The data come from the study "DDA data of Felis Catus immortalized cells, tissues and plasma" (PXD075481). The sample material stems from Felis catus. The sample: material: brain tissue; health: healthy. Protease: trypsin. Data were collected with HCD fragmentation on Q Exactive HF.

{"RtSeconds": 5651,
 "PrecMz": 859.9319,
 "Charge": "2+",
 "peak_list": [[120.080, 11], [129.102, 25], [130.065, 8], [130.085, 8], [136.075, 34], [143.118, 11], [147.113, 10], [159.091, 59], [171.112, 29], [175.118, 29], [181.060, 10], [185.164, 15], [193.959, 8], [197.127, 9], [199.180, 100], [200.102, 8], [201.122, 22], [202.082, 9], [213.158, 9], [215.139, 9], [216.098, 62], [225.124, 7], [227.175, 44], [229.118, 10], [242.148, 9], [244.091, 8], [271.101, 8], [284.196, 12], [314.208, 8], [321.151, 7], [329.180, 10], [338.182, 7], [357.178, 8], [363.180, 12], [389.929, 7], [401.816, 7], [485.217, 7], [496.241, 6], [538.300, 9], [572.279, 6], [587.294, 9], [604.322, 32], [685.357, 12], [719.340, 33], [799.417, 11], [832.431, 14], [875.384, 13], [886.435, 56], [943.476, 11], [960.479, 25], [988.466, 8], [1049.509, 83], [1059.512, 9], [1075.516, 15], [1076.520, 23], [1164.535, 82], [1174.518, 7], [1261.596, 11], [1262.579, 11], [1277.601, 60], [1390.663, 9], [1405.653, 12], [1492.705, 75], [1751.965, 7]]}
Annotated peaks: {"338.182": "y2+ +RY", "538.300": "y4+ +SI", "685.357": "y5+ +F", "799.417": "y6+ +N", "886.435": "y7+ +S", "1049.509": "y8+ +Y", "1164.535": "y9+ +D", "1277.601": "y10+ +L", "1405.653": "y11+ +Q", "1492.705": "y12+ +S", "227.175": "b2+ +II", "314.208": "b3+ +S", "321.151": "y2-NH3+", "199.180": "a2+", "201.122": "internal IS", "202.082": "internal SN", "216.098": "internal SQ", "229.118": "internal LD", "242.148": "internal QL", "329.180": "internal ISQ", "357.178": "internal QLD", "120.080": "imm. F", "136.075": "imm. Y"}
Ranking: {"IISQLDYSNFSIRY": 0.99}
Theoretical neutral mass: 1717.8675 Da | Precursor mass error: -10.6 ppm | Share of listed intensity explained: 57% | From protein: acylphosphatase (ACYP2, A0ABI7VRA8) | Location: 84-97 | Measured neutral mass: 1717.849 Da | Stretches of unproven order: S11-I12, R13-Y14
Probable co-eluting peptide: YTEHSTVGLAQQWDQLDQLGMR/3 at m/z 859.41, with y1+ 175.118, y3+ 363.180, y5+ 604.322, y7+ 832.431, b8+ 875.384, b9+ 988.466, b10+ 1059.512, y9+ 1075.516, y10+ 1261.596